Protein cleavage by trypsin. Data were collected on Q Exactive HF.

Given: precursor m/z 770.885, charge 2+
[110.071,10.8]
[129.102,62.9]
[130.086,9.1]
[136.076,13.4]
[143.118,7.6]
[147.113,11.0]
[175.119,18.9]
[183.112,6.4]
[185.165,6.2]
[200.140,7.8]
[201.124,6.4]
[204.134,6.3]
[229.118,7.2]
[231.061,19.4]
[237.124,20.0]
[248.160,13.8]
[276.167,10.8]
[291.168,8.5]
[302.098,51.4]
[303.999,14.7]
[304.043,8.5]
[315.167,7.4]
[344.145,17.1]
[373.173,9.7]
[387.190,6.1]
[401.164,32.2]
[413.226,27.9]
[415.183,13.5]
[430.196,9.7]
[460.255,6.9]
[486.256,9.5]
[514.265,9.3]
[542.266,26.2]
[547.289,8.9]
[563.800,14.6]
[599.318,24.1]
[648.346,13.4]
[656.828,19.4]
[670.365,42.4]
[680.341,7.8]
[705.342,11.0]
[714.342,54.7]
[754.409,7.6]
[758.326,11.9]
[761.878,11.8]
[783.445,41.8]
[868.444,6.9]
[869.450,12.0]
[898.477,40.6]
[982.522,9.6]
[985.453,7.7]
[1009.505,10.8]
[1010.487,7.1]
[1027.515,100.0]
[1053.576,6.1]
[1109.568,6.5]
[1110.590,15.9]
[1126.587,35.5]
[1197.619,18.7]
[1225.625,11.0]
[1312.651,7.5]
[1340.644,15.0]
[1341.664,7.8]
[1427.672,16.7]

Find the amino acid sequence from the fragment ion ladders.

The 2+ precursor ion, m/z 770.885, has neutral mass 1539.755 Da.

y ions read from the C-terminal end; the starting point is water plus a proton (19.018):
y1 175.119: +156.101 = R
y2 276.167: +101.048 = T
y3 413.226: +137.059 = H
y4 542.266: +129.040 = E
y5 670.365: +128.099 = K
y6 783.445: +113.080 = L/I
y7 898.477: +115.032 = D
y8 1027.515: +129.038 = E
y9 1126.587: +99.072 = V
y10 1197.619: +71.032 = A
y11 1312.651: +115.032 = D
y12 1427.672: +115.021 = maybe D
Gap from the last y ion to MH+: 113.09 = L/I

b series, read from the N-terminus, beginning at a proton (1.007):
b2 229.118: +228.111 = possibly D + L/I, or E + V, or M + P
b3 344.145: +115.027 = D
b4 415.183: +71.038 = A
b 758.326: +343.143 = an unresolved gap

Sequence with mass gaps: L(115.021 Da)DAVEDLKEHTR. I and L are not distinguished.

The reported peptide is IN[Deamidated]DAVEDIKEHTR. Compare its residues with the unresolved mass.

The gap of 115.021 is N[Deamidated], calculated 115.027.
Total: 1539.753 Da calculated, 1539.755 Da from the precursor.

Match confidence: 99%
Interpreted peaks: 175.119 = y1+ +R | 276.167 = y2+ +T | 413.226 = y3+ +H | 542.266 = y4+ +E | 670.365 = y5+ +K | 783.445 = y6+ +I | 898.477 = y7+ +D | 1027.515 = y8+ +E | 514.265 = y8++ | 1126.587 = y9+ +V | 563.800 = y9++ | 1197.619 = y10+ +A | 599.318 = y10++ | 1312.651 = y11+ +D | 656.828 = y11++ | 1427.672 = y12+ +N[Deamidated] | 714.342 = y12++ | 229.118 = b2+ +IN[Deamidated] | 344.145 = b3+ +D | 415.183 = b4+ +A | 758.326 = b7+ +VED | 1009.505 = y8-H2O+ | 1010.487 = y8-NH3+ | 1109.568 = y9-NH3+ | 705.342 = y12-H2O++ | 201.124 = a2+ | 387.190 = a4+ | 761.878 = precursor-H2O++ | 231.061 = int. N[Deamidated]D | 302.098 = int. N[Deamidated]DA | 401.164 = int. N[Deamidated]DAV | 486.256 = int. EDIK | 110.071 = imm(H)